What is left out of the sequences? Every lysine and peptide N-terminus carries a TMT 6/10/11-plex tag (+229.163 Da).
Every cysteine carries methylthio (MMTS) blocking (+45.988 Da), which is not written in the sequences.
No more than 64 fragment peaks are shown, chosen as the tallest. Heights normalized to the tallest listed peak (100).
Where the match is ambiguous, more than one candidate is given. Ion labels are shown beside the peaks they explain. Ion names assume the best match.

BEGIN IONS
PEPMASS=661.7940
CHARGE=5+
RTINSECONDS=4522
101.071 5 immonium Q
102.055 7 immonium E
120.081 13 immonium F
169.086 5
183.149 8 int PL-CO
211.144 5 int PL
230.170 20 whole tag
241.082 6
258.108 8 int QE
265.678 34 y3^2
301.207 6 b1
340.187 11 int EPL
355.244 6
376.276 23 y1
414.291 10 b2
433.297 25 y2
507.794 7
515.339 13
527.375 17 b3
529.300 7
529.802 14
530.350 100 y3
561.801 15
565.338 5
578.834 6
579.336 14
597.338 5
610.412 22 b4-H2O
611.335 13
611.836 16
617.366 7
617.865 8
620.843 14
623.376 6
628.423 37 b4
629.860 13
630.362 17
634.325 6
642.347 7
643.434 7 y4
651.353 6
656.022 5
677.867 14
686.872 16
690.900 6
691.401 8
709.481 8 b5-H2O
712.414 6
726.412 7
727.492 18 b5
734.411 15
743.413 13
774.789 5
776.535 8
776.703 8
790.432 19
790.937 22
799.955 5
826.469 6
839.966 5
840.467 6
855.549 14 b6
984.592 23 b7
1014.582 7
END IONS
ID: ALLTVQEPPSFVKEPEPLEVLPGK
Confidence in the match: fairly confident, 90%
Next best: none in contention
Theoretical neutral mass: 3303.9303 Da | Error: +1.0 ppm | Matched intensity: 51% | Bonds covered: 11 of 23 | Precursor neutral mass: 3303.934 Da

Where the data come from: Species of origin: Mus musculus. Recorded for this sample: strain: C57BL/6J; material: quadriceps muscle; extract: TiO2 phosphopeptide enrichment (acetyl-lysine flow-through); sex: male; mixed groups: young, aged, aged + Corylin, pooled reference. Proteins were proteolysed with trypsin. Instrument = Orbitrap Fusion Lumos.